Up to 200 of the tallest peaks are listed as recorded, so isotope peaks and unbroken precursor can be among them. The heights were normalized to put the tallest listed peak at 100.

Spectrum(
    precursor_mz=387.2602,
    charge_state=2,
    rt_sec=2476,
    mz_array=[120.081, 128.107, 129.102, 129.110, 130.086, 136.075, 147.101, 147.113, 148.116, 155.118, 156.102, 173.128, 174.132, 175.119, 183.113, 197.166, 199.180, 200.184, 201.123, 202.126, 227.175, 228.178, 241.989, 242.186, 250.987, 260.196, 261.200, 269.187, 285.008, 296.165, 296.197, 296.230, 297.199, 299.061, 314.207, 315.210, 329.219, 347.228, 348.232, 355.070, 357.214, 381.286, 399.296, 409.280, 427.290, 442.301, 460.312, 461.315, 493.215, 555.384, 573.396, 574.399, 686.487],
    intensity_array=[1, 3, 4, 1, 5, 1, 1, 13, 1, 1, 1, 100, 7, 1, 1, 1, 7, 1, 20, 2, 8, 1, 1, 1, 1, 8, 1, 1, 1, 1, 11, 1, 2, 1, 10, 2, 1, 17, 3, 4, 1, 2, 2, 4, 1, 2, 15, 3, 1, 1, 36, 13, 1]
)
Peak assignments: 173.128 -> a2, 573.396 -> y5, 201.123 -> b2, 347.228 -> y3, 460.312 -> y4, 147.113 -> y1, 574.399 -> y5 iso1, 296.197 -> b3-H2O, 314.207 -> b3, 227.175 -> int LL, 260.196 -> y2, 199.180 -> int LL-CO, 174.132 -> a2 iso1, 130.086 -> y1-NH3, 129.102 -> y1-H2O, 409.280 -> b4-H2O, 461.315 -> y4 iso1, 348.232 -> y3 iso1, 442.301 -> y4-H2O, 297.199 -> b3-H2O iso1, 399.296 -> a4, 315.210 -> b3 iso1, 202.126 -> b2 iso1, 242.186 -> y2-H2O, 200.184 -> int LL-CO iso1, 555.384 -> y5-H2O, 228.178 -> int LL iso1, 329.219 -> y3-H2O, 427.290 -> b4, 261.200 -> y2 iso1, 183.113 -> b2-H2O, 148.116 -> y1 iso1
Call: SLLLSIK
Confidence: confident, 99%
Modified residues: none
Monoisotopic mass: 772.5058 Da
Intensity explained: 94%
Cleavages seen: 5 of 6
Observed mass: 772.506 Da

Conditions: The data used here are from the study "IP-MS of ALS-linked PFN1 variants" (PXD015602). Origin (species): Homo sapiens. Digestion protease: trypsin. Fragment spectra were generated by HCD and measured on Q Exactive.